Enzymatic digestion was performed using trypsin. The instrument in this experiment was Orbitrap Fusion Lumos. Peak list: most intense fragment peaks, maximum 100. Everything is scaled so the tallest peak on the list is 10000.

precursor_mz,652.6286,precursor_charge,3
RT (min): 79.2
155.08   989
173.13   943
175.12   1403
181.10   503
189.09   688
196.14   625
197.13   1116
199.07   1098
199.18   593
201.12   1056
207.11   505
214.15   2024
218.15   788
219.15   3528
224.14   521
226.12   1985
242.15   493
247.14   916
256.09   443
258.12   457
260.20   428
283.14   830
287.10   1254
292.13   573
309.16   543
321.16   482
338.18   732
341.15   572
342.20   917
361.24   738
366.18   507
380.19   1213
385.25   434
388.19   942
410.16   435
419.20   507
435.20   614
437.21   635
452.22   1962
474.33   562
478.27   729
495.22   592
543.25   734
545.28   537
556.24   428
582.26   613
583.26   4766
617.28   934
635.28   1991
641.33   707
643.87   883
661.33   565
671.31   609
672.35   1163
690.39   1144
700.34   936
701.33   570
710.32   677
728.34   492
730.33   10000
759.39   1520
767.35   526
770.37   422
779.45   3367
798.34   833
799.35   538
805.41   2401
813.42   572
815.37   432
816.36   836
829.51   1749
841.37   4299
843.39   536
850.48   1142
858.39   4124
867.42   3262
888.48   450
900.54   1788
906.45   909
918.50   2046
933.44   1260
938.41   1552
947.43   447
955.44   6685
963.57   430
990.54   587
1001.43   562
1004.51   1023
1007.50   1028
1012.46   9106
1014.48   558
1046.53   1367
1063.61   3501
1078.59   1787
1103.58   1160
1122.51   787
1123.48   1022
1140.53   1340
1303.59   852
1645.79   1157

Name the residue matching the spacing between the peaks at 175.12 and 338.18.
For a gap of 163.06, the match is tyrosine (Y), with residue mass 163.06.

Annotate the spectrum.
175.12 y_1 +R, 338.18 y_2 +Y, 452.22 y_3 +N, 583.26 y_4 +M, 730.33 y_5 +F, 858.39 y_6 +Q, 955.44 y_7 +P, 1012.46 y_8 +G, 1140.53 y_9 +Q, 1303.59 y_10 +Y, 1001.43 b_11, 321.16 y_2-NH3, 435.20 y_3-NH3, 841.37 y_6-NH3, 938.41 y_7-NH3, 199.07 b_2-H2O, 256.09 b_3-H2O, 410.16 b_5-H2O, 635.28 b_8-H2O, 798.34 b_9-H2O, 189.09 a_2, 226.12 int. PQ, 283.14 int. QGP, 292.13 int. YQ, 309.16 int. GPGP, 380.19 int. PGPGA, 543.25 int. PGPGAY

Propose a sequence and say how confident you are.
DTGPGPGAYQGPQFMNYR
Estimated probability: 0.99
Alternative assignments: -

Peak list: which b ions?
b11.